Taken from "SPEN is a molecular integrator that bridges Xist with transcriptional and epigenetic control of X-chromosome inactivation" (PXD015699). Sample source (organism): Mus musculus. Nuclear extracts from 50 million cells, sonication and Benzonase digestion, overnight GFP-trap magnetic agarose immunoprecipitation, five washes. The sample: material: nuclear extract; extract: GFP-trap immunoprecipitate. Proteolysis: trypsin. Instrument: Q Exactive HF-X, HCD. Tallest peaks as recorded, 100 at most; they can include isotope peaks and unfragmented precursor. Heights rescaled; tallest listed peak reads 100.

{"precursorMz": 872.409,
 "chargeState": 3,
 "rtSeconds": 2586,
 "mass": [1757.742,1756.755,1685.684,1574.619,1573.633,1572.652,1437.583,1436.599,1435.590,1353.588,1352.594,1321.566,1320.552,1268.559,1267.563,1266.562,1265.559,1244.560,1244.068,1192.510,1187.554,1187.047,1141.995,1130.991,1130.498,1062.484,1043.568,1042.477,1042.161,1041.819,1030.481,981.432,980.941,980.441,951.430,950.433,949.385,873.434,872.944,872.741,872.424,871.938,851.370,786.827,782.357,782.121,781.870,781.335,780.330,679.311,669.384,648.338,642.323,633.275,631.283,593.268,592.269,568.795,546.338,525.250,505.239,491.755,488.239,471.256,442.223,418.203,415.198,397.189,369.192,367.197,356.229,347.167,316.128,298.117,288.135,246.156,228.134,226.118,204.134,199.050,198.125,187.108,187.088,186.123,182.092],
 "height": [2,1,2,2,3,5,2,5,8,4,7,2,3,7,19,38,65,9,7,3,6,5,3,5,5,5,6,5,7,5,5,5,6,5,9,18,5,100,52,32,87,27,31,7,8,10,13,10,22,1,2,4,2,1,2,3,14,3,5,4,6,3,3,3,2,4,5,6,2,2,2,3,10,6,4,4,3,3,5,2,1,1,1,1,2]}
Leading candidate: QKHCLCSNRDCFHLAEPPYPTR
How sure: 60%
Lower-ranked matches: none found
Measured neutral mass: 2614.205 Da
Annotated peaks:
mz,ion
1244.560,y21 2+ iso1
1435.590,b12
786.827,b13 2+
1244.068,y21 2+
1572.652,b13
1436.599,b12 iso1
1756.755,b15